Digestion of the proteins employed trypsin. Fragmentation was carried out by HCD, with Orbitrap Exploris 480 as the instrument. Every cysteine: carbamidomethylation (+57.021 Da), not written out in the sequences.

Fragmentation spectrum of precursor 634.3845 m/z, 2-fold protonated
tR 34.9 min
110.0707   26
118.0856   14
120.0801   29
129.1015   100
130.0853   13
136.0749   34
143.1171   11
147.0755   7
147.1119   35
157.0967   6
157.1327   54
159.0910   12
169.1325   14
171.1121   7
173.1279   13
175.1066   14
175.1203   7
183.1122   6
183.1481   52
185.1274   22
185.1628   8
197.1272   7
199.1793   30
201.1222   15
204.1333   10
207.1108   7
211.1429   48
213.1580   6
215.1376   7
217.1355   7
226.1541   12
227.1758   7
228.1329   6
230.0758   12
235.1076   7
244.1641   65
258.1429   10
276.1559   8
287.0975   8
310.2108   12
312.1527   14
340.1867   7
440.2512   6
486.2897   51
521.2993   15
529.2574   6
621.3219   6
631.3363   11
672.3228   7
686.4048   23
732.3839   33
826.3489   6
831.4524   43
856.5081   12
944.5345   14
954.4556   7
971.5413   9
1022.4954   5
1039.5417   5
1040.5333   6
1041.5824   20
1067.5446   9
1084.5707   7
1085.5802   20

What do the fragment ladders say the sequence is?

Precursor neutral mass is 1266.754 Da (m/z 634.3845, charge state 2+).

Beginning at water plus a proton (19.018), read the y ions from the C-terminus:
y1 147.1119: +128.0941 = K
y2 204.1333: +57.0214 = G
y? 631.3363: +427.2030 = a gap, left open
y? 732.3839: +101.0476 = T
y? 831.4524: +99.0685 = V
y? 944.5345: +113.0821 = L/I
y? 1041.5824: +97.0479 = P
Last y -> MH+ (whole peptide): 226.18 = a gap consistent with L/I + L/I

These singly charged ions give only part of the sequence: [226.18 Da]PLVT[427.2030 Da]GK. L stands for leucine or isoleucine, which have the same mass.

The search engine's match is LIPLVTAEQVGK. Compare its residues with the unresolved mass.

- LI: calculated 226.168, observed 226.18
- AEQV: calculated 427.207, observed 427.2030
The whole peptide comes to 1266.755 Da, against 1266.754 measured.

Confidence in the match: 99%
Peak annotations: y1-18 129.10, y8 831.45, y1 147.11, y7 732.38, a2 199.18, y10 1041.58, y10(2+) 521.30, y9 944.53, y1-17 130.09, int. PLV 310.21, y6 631.34, y2 204.13, b2 227.18
Probable second peptide in the scan: AINDGISLPIEK, 2+, precursor 635.36. Ions: b2 185.13, y2 276.16, y4 486.29, y6 686.40, y8 856.51, y9 971.54, y10 1085.58